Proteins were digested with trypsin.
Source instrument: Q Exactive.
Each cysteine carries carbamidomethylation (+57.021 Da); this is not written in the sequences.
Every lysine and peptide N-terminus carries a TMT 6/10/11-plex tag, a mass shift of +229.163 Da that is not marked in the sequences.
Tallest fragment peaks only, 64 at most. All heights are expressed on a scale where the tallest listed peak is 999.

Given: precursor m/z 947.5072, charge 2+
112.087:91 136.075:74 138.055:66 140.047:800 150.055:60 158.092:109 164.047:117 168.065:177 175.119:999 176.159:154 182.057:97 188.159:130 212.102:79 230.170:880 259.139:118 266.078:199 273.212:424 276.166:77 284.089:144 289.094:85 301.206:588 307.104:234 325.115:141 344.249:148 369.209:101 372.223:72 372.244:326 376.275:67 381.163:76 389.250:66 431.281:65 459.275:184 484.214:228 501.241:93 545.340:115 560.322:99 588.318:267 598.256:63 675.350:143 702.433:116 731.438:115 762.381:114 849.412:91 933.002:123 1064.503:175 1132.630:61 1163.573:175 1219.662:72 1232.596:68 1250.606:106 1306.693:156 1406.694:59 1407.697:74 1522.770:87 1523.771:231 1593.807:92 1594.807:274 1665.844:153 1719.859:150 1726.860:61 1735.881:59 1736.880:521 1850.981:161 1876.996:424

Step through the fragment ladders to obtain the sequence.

The neutral mass calculated from the precursor m/z 947.5072 and charge 2+ is 1893.000 Da.

From a start of water plus a proton (19.018), the y ions read from the C-terminal end:
y1 175.119: +156.101 = R
y2 276.166: +101.047 = T
y3 389.250: +113.084 = L/I
y ion 545.340: +156.090 = a gap that may be R, or G + V (this step gives no order)
y ion 731.438: +186.098 = a gap that may be W, or S + V (this step gives no order)
y ion 1132.630: +401.192 = a stretch of undetermined residues
y ion 1219.662: +87.032 = S
y ion 1306.693: +87.031 = S
y ion 1522.770: +216.077 = a gap that may be D + T, or E + S (this step gives no order)
y ion 1593.807: +71.037 = A
Last y ion to whole peptide (MH+): 300.20 = A with the terminal +229.16

b series, read from the N-terminus, beginning at a proton (1.007):
b1 301.206: +300.199 = A with the terminal +229.16
b2 372.244: +71.038 = A
b3 459.275: +87.031 = S
b4 588.318: +129.043 = E
b5 675.350: +87.032 = S
b6 762.381: +87.031 = S
b7 849.412: +87.031 = S
b9 1064.503: +215.091 = a gap that may be N + T, or Q + S (this step gives no order)
b10 1163.573: +99.070 = V
b11 1250.606: +87.033 = S
b ion 1406.694: +156.088 = a gap that may be R, or G + V (this step gives no order)

Joining the ladders at b 1250.606 and y 545.340: 99.07 = V
Joining the ladders at b 1406.694 and y 545.340: 57.02 = G
Joining the ladders at b 1406.694 and y 389.250: 99.07 = V

That gives AASESSS{215.091}VSVGVLTR; these steps do not settle the rest. I and L are not distinguished.

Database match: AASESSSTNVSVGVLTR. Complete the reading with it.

The gap of 215.091 is TN, calculated 215.091.
The peptide's calculated mass is 1893.001 Da.

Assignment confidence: 99%
Matched peaks:
mz,ion
112.087,Imm-R-NH3
158.092,y(1)-NH3
175.119,y(1)
230.170,cleaved tag
259.139,y(2)-NH3
273.212,a(1)
276.166,y(2)
301.206,b(1)
344.249,a(2)
372.223,y(3)-NH3
372.244,b(2)
389.250,y(3)
431.281,a(3)
459.275,b(3)
545.340,y(5)
560.322,a(4)
588.318,b(4)
675.350,b(5)
731.438,y(7)
762.381,b(6)
849.412,b(7)
1064.503,b(9)
1132.630,y(11)
1163.573,b(10)
1219.662,y(12)
1232.596,b(11)-H2O
1250.606,b(11)
1306.693,y(13)
1406.694,b(13)
1407.697,b(13)+i
1522.770,y(15)
1593.807,y(16)